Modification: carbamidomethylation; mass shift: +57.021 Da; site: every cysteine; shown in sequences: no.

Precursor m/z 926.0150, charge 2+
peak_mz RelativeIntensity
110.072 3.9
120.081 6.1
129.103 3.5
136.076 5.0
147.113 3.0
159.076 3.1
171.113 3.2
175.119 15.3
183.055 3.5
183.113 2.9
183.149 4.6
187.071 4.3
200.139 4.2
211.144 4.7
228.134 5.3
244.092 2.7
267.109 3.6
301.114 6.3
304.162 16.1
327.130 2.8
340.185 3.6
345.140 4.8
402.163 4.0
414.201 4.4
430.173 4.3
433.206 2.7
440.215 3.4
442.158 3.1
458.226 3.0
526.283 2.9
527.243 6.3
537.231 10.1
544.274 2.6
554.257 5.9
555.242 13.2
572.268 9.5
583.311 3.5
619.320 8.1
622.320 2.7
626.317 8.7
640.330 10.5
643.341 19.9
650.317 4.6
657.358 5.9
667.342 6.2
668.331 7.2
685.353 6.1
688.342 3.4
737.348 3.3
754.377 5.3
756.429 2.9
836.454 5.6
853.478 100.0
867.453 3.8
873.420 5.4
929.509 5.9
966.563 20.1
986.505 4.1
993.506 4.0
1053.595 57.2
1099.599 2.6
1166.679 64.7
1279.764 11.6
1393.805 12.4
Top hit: IGTGENILSIPLPIEER, 99%
PTMs: none
Monoisotopic mass: 1850.0149 Da
Precursor mass error: +0.3 ppm
Cleavages seen: 12 of 16
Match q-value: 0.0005
Identified fragments: 159.08 = internal GT; 171.11 = b2+; 175.12 = y1+; 183.15 = internal IP-CO; 187.07 = internal GE; 200.14 = internal NI-CO; 211.14 = internal IP; 228.13 = internal NI; 244.09 = internal EN; 301.11 = internal GEN; 304.16 = y2+; 340.19 = internal PIE; 345.14 = internal GTGE; 402.16 = internal TGEN; 414.20 = internal GENI; 433.21 = y3+; 440.22 = b5-H2O+; 458.23 = b5+; 544.27 = a6+; 554.26 = b6-H2O+; 555.24 = b6-NH3+; 572.27 = b6+; 626.32 = y5-NH3+; 643.34 = y5+; 657.36 = a7+; 667.34 = b7-H2O+; 668.33 = b7-NH3+; 685.35 = b7+; 756.43 = y6+; 836.45 = y7-NH3+; 853.48 = y7+; 867.45 = b9-H2O+; 966.56 = y8+; 1053.60 = y9+; 1166.68 = y10+; 1279.76 = y11+; 1393.81 = y12+

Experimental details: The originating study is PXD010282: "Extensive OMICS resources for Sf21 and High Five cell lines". The study covers Spodoptera frugiperda and Trichoplusia ni. Recorded for this sample: strain: Sf21; material: cells; extract: tryptic peptides, high pH reversed-phase prefractionated; method: MaxQuant Andromeda peak list, HCD FTMS. Protease used: trypsin. Multiply charged fragments may be listed at their singly charged m/z, since the data were charge-deconvoluted.